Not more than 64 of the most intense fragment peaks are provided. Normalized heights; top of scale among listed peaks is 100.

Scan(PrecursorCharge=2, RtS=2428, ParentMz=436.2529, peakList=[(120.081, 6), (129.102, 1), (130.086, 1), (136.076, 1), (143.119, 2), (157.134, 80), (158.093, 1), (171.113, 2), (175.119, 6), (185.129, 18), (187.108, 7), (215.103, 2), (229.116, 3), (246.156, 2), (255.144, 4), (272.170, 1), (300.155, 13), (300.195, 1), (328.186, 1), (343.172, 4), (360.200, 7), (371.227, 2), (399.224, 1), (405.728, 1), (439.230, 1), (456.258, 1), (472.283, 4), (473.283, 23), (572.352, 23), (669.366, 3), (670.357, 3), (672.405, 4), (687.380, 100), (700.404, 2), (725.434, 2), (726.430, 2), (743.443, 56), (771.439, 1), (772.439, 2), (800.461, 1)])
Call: AIDVLNAR (very high, 99%)
Modifications: none | Formula: C37H66N12O12 | Theoretical neutral mass: 870.4923 Da | Precursor mass error: -1.2 ppm | Bonds covered: 7 of 7 | Species: Aspergillus oryzae | Observed mass: 870.491 Da | Order not fixed by the main ion series: none
Fragment annotation:
ion	m/z
a_2	157.134
y_1-NH3	158.093
y_1	175.119
b_2	185.129
int DV-CO	187.108
int DV	215.103
y_2	246.156
b_3	300.155
int IDV	328.186
y_3-NH3	343.172
y_3	360.200
a_4	371.227
b_4	399.224
y_4-NH3	456.258
y_4	473.283
y_5	572.352
y_6-H2O	669.366
y_6-NH3	670.357
y_6	687.380
y_7	800.461

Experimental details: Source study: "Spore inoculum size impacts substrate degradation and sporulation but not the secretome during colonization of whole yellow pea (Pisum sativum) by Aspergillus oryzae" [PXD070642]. The study covers Lathyrus oleraceus and Aspergillus oryzae RIB40. Cleavage enzyme: trypsin. For these measurements the instrument was Orbitrap Exploris 480.